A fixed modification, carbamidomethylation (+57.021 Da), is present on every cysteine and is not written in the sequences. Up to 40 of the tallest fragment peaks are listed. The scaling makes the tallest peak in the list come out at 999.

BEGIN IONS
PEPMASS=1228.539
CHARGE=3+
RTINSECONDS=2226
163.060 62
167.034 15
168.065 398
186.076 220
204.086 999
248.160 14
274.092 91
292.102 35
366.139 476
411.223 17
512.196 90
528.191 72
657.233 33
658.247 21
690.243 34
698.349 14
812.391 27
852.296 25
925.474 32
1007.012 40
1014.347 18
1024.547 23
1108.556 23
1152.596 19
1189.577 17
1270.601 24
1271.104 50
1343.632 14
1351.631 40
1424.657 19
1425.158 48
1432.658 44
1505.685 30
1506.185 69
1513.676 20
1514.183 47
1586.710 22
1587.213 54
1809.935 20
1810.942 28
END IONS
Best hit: LNDTTLQVLNTWYTK, glycosylated (about 1874 Da of glycan, composition uncertain)
Posterior probability: 90%
Observed mass: 3682.595 Da
Labelled peaks:
* 168.07 = oxonium HexNAc-2H2O
* 186.08 = oxonium HexNAc-H2O
* 204.09 = oxonium HexNAc
* 248.16 = y2
* 366.14 = oxonium HexHexNAc
* 411.22 = y3
* 512.20 = oxonium HexHexNAcFuc
* 528.19 = oxonium Hex2HexNAc
* 698.35 = y5
* 812.39 = y6
* 925.47 = y7
* 1007.01 = Y1++
* 1024.55 = y8
* 1108.56 = Y2++
* 1152.60 = y9
* 1189.58 = Y3++
* 1270.60 = Y4++
* 1271.10 = Y4++ 13C
* 1351.63 = Y5++
* 1809.94 = Y0
* 1810.94 = Y0 13C

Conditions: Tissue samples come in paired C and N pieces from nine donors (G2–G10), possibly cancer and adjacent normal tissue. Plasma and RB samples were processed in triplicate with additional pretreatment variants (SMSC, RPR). The sample was digested using trypsin. Ions fragmented via HCD.